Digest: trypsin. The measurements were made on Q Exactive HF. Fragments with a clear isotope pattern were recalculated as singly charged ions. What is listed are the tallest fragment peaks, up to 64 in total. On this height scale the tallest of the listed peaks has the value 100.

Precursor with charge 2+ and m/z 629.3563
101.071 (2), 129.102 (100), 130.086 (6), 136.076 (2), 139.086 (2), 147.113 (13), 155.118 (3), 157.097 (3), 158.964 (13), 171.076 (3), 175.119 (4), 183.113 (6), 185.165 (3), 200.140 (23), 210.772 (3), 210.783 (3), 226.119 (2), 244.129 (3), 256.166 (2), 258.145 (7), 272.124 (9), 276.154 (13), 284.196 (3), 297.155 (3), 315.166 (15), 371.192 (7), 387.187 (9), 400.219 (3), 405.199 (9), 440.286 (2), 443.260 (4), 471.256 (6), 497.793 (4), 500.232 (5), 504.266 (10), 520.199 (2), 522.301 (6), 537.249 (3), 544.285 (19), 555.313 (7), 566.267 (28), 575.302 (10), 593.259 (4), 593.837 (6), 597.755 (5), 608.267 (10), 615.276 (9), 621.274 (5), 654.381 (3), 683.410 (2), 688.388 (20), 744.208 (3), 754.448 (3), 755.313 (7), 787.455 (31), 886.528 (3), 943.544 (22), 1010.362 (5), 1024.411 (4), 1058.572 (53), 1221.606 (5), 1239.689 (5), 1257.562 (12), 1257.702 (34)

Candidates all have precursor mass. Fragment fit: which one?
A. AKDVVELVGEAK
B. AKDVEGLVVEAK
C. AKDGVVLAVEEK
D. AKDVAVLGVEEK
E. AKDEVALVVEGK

Answer: C
The b and y ions that match come to 6 for A, 6 for B, 16 for C, 10 for D and 6 for E.

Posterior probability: 99%
Explained peaks: 147.11 is y1; 276.15 is y2; 405.20 is y3; 504.27 is y4; 575.30 is y5; 688.39 is y6; 787.46 is y7; 886.53 is y8; 943.54 is y9; 1058.57 is y10; 593.84 is y11++; 200.14 is b2; 315.17 is b3; 471.26 is b5; 683.41 is b7; 754.45 is b8; 129.10 is y1-H2O; 130.09 is y1-NH3; 258.15 is y2-H2O; 387.19 is y3-H2O; 183.11 is b2-NH3; 297.16 is b3-H2O; 443.26 is a5; 1257.70 is precursor; 157.10 is internal GV; 244.13 is internal KD; 256.17 is internal GVV; 272.12 is internal DGV; 284.20 is internal VLA; 371.19 is internal DGVV; 400.22 is internal KDGV